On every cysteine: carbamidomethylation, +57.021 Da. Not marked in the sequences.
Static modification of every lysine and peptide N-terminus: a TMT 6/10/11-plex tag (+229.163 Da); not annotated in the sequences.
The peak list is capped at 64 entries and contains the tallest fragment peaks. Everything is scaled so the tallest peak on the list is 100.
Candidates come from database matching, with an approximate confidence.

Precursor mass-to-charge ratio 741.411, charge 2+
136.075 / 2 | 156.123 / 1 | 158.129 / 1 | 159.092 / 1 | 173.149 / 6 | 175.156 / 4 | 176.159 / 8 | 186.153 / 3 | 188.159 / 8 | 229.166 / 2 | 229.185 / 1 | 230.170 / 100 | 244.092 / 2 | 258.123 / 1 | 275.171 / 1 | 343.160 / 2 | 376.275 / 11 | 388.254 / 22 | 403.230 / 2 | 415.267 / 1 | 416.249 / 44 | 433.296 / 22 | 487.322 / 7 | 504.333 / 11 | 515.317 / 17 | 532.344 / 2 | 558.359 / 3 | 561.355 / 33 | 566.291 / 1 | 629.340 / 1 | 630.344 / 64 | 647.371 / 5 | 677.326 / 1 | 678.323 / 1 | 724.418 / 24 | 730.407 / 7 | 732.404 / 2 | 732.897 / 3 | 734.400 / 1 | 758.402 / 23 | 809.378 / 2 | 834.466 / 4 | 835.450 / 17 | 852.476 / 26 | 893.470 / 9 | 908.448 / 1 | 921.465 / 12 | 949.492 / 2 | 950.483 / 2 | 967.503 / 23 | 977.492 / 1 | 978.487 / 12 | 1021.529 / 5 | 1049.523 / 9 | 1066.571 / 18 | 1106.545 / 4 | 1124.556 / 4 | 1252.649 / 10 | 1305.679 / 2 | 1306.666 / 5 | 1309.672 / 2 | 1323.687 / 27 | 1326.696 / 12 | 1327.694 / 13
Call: WVDQYGAGK (secure)
PTMs: only the fixed ones; Backbone bonds with an ion: 8 of 8; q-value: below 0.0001; Protein match: Trifunctional enzyme subunit alpha, mitochondrial (Mtpalpha, Q9V397); Residues: 733-741; Species: Drosophila melanogaster; Neutral mass: 1480.807 Da
Assigned peaks:
376.28,y1
433.30,y2
504.33,y3
561.36,y4
724.42,y5
852.48,y6
967.50,y7
1066.57,y8
416.25,b1
515.32,b2
630.34,b3
758.40,b4
921.47,b5
978.49,b6
1049.52,b7
1106.55,b8
835.45,y6-NH3
949.49,y7-H2O
950.48,y7-NH3
388.25,a1
487.32,a2
730.41,a4
893.47,a5
1021.53,a7
732.40,precursor-H2O++
732.90,precursor-NH3++
244.09,int DQ
343.16,int VDQ
136.08,Imm-Y
159.09,Imm-W
230.17,tag ion

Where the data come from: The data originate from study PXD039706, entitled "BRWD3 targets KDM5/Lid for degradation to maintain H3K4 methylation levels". The sample was taken from Drosophila melanogaster. Experimental condition: material: embryos; time: 18-24 h after egg laying; extract: anti-HA immunoprecipitation; mixed conditions: BRWD3-HA IP and Oregon-R control IP, 3 replicates each. Enzyme: trypsin. Instrument = Orbitrap Fusion; fragmentation = HCD.